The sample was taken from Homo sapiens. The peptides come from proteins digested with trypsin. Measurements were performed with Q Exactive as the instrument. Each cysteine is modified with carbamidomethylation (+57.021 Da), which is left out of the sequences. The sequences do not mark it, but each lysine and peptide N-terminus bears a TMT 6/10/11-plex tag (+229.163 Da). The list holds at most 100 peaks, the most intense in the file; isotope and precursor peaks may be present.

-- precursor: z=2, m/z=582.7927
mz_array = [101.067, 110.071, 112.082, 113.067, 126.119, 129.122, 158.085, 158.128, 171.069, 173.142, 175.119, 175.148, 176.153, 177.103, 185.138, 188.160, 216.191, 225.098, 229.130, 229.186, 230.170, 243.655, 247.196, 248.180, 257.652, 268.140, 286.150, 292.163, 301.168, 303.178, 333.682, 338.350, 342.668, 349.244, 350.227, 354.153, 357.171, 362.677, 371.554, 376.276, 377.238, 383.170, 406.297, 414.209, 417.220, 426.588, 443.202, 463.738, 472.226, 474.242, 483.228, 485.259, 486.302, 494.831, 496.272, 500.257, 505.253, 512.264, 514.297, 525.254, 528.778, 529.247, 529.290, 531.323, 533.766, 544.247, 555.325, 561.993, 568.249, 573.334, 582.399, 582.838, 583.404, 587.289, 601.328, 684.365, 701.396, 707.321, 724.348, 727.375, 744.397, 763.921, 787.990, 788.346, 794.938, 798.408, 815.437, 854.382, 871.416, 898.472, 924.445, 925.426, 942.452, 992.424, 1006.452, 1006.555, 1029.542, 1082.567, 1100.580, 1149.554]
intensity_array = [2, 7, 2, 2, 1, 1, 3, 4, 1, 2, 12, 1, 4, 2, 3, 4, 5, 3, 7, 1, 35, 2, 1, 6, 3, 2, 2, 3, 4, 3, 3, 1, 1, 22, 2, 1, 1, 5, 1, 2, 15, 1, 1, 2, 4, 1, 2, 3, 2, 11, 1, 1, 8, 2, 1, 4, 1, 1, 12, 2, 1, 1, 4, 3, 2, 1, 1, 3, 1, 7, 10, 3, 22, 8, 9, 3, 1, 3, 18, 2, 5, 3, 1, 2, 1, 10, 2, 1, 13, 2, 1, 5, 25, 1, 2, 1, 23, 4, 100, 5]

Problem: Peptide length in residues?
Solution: Number of residues: 7.

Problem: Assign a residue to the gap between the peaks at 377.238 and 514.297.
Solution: Gap: 137.059 | Match: histidine (H) | Residue mass: 137.059

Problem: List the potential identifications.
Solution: FHSM[+15.9949]NQR - 99%

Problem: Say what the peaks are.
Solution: {"110.071": "imm H", "126.119": "tag reporter", "175.119": "y1", "230.170": "cleaved tag", "286.150": "y2-NH3", "303.178": "y2", "349.244": "a1", "377.238": "b1", "417.220": "y3", "486.302": "a2", "500.257": "y4-CH4SO", "514.297": "b2", "573.334": "a3", "587.289": "y5-CH4SO", "601.328": "b3", "684.365": "b4-CH4SO", "724.348": "y6-CH4SO", "788.346": "y6", "798.408": "b5-CH4SO"}